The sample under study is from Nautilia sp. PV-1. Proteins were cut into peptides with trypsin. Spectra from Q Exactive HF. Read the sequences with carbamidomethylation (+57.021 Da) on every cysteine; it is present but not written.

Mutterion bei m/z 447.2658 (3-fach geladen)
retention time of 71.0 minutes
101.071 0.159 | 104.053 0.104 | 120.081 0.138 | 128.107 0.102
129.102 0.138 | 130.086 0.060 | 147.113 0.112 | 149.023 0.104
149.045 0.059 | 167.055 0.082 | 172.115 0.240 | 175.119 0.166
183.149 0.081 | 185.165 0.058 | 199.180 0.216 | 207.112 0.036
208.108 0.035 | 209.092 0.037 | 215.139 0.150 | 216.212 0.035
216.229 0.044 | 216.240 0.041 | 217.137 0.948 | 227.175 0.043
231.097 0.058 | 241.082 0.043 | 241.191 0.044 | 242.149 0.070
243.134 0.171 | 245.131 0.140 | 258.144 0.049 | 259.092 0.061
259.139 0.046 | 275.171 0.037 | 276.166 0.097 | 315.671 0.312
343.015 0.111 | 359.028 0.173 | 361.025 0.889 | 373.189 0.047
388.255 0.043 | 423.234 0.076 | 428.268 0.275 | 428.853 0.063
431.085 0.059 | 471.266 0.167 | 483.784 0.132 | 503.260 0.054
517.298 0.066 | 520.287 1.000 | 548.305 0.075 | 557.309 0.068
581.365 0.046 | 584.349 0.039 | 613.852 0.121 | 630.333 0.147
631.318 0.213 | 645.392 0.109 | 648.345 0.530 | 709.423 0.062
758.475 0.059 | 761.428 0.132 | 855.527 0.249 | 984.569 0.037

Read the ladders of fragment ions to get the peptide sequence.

At charge 3+, a precursor m/z of 447.2658 gives a neutral mass of 1338.776 Da.

y series read C-terminus first; origin at water plus a proton (19.018):
y1 147.113: +128.095 = K
y2 275.171: +128.058 = Q
y3 388.255: +113.084 = L/I
y4 517.298: +129.043 = E
y5 645.392: +128.094 = K
y6 758.475: +113.083 = L/I
y7 855.527: +97.052 = P
y8 984.569: +129.042 = E
Subtract the last y ion from the whole peptide (MH+): 355.21 = an open gap

These steps get as far as <gap 355.21>EPLKELQK, leaving the gaps open. L stands for leucine or isoleucine, which have the same mass.

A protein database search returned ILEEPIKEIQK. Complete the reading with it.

355.21 Da is ILE, whose residues add up to 355.211.
Calculated mass 1338.776 Da; observed 1338.776 Da.

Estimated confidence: 99%
Annotated peaks: imm. Q = 101.071; y(1)-H2O = 129.102; y(1)-NH3 = 130.086; y(1) = 147.113; a(2) = 199.180; b(2) = 227.175; y(2)-NH3 = 258.144; y(2) = 275.171; y(3) = 388.255; y(7)++ = 428.268; y(8)-H2O++ = 483.784; y(4) = 517.298; y(9)-H2O++ = 548.305; y(9)++ = 557.309; y(10)++ = 613.852; y(5) = 645.392; y(6) = 758.475; y(7) = 855.527; y(8) = 984.569
Likely interfering peptide: MIQPFTR (2+), giving y(1) = 175.119; b(2) = 245.131; y(2) = 276.166; b(3) = 373.189; y(3) = 423.234; y(4) = 520.287; y(5) = 648.345; y(6) = 761.428